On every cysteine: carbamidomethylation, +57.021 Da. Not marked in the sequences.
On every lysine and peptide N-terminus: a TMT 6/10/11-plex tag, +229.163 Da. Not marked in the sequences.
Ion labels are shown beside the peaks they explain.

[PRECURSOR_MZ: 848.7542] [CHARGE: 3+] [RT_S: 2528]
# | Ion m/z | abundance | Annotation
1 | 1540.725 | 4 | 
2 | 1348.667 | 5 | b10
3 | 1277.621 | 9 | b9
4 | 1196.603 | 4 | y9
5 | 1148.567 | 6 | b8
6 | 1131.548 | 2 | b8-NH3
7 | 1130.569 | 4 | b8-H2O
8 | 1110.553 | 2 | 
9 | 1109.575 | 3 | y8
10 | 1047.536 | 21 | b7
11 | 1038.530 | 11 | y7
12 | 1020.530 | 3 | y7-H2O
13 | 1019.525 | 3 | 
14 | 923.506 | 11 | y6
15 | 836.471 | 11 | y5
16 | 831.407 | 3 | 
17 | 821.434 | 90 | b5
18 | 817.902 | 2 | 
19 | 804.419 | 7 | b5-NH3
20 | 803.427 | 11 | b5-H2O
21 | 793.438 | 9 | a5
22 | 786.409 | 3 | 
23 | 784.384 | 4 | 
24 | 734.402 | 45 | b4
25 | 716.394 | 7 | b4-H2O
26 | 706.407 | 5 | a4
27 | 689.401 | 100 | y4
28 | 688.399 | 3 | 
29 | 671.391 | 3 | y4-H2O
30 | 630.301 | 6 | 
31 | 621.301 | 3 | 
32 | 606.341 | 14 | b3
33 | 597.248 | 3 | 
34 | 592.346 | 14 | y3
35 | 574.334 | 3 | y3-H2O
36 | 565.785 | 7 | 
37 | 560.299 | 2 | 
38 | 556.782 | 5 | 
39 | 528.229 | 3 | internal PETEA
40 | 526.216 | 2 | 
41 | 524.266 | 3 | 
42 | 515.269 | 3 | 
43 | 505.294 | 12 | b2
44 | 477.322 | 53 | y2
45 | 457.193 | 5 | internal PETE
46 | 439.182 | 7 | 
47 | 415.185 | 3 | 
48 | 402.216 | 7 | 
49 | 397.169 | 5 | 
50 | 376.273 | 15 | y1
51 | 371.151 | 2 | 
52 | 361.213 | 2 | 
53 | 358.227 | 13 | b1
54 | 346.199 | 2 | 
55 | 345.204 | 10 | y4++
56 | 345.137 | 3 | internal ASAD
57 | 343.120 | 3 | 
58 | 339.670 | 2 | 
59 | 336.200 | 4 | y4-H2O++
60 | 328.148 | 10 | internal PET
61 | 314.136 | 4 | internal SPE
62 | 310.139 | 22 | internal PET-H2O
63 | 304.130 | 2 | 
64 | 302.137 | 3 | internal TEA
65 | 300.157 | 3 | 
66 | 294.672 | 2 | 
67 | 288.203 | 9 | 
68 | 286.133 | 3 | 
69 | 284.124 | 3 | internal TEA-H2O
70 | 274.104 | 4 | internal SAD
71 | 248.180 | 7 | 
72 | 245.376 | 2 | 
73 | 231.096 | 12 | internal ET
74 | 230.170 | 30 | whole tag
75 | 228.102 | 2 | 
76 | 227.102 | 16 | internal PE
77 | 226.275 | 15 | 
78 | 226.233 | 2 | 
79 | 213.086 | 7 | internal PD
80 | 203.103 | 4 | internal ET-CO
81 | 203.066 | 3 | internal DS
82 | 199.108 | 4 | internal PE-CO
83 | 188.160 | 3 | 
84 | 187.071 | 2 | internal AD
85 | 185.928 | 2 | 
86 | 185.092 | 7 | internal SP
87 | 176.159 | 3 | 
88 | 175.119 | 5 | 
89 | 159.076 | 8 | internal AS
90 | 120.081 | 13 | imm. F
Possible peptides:
1. QFTQSPETEASADSFPDTK (prob. 0.99)
Modified residues: only the fixed ones; Formula: C105[13C]8H172N24[15N]2O40; Precursor mass error: -1.0 ppm; Explained intensity: 82%; Neutral mass: 2543.241 Da

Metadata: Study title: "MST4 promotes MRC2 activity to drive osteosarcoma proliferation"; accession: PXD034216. The material is from Homo sapiens. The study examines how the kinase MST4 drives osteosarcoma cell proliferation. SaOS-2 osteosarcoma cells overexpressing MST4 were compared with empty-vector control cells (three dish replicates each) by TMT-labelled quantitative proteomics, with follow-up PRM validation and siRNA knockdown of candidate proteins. Proteins were subjected to digestion with trypsin. The spectra come from Orbitrap Fusion, and fragmentation was by HCD.